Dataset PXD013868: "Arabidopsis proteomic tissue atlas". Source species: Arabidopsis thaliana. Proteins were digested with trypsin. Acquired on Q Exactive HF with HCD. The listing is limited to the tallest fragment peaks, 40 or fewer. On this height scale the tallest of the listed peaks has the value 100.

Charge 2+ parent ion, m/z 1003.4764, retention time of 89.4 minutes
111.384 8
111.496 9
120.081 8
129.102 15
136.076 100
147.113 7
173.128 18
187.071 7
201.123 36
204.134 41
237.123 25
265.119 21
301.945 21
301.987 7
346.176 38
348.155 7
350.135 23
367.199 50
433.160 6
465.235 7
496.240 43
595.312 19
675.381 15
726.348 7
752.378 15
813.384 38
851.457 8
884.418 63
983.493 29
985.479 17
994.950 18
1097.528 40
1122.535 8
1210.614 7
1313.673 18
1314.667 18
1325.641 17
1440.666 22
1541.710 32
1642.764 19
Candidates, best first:
#1 VTYTTDDLNVASMVEYGK, probability 99%
Modifications: none
Elemental formula: C87H136N20O32S
Error: +1.6 ppm
Backbone bonds with an ion: 16 of 17
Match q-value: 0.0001
Fragment ions: 136.076: Y immonium | 884.418: y8 | 367.199: y3 | 496.240: y4 | 204.134: y2 | 1097.528: y10 | 813.384: y7 | 346.176: b3-H2O | 201.123: b2 | 1541.710: y14 | 983.493: y9 | 237.123: int TY-CO | 350.135: int EYG | 1440.666: y13 | 265.119: int TY | 1642.764: y15 | 595.312: y5 | 173.128: a2 | 994.950: precursor-NH3^2 | 1325.641: y12 | 129.102: y1-H2O | 1122.535: b10 | 465.235: b4 | 1210.614: y11 | 147.113: y1 | 726.348: y6